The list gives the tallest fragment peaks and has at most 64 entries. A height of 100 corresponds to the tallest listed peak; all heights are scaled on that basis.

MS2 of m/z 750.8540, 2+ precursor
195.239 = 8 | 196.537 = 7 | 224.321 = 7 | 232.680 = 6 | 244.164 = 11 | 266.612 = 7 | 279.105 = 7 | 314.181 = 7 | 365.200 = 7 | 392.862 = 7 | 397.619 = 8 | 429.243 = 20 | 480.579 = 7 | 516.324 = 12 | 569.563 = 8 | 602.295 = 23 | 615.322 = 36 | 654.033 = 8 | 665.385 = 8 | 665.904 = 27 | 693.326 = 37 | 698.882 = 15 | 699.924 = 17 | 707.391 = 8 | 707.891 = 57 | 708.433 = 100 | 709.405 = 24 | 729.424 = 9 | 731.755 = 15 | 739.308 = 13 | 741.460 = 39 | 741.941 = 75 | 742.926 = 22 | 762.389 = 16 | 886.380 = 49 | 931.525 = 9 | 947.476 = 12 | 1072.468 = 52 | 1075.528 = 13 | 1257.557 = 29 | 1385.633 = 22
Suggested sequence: (-17.03)-QWQQGQFWGQKP (confidence 99%)
Modifications: cyclisation to pyroglutamate on the N-terminus
Molecular formula: C71H93N19O18
Calculated mass: 1499.6946 Da
Precursor error: -0.8 ppm
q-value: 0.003
Protein: Heterogeneous nuclear ribonucleoprotein U (HNRNPU, Q00839)
Protein positions: 804-815
Residues whose order the peaks leave open: Q1-W2, G5-Q6, G9-Q10
Interpreted peaks: 244.164 [y2]; 314.181 [int(GQK)]; 429.243 [y4]; 602.295 [y10^2]; 615.322 [y5]; 693.326 [b11^2]; 739.308 [b6]; 762.389 [y6]; 886.380 [b7]; 947.476 [y8]; 1072.468 [b8]; 1075.528 [y9]; 1385.633 [b11]

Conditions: Origin (species): Homo sapiens. Experimental condition: material: peripheral blood mononuclear cells; clinical group: acute myeloid leukemia; extract: HLA-bound peptides (immunoprecipitation). The peptides were analyzed without enzymatic digestion. MS/MS fragmentation: CID.